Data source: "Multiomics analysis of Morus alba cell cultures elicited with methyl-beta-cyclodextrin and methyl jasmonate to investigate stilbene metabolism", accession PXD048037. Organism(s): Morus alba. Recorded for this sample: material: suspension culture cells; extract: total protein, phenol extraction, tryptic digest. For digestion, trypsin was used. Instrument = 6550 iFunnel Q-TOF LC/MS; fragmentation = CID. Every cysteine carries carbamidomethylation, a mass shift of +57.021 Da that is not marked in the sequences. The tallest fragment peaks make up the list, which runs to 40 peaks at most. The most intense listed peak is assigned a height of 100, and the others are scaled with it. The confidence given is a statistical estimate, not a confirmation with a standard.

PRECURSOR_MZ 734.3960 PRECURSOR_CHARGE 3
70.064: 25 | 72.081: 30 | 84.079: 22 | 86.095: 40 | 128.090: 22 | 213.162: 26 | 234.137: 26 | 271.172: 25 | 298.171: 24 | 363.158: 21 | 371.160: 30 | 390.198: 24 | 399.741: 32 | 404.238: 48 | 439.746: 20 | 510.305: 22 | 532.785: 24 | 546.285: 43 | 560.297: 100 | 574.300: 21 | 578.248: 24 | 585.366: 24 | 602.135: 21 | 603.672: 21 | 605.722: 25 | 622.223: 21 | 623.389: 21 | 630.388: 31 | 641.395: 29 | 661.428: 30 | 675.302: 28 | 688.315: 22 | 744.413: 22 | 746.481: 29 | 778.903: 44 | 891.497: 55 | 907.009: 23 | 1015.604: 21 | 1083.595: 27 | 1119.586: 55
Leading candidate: K[+43.0058]VVISAPSADAPMFVVGVNEK 0.40; or something unlisted 0.60
Precursor neutral mass: 2200.166 Da
Interpreted peaks: 390.198 (y3), 546.285 (y5), 744.413 (y7), 891.497 (y8), 1119.586 (y10), 560.297 (y10++), 271.172 (b2), 641.395 (b6), 778.903 (b15++), 623.389 (b6-H2O), 404.238 (b8-H2O++), 532.785 (b11-H2O++), 574.300 (internal-PMFVV), 70.064 (immonium P), 72.081 (immonium V), 84.079 (immonium K-NH3), 86.095 (immonium L/I)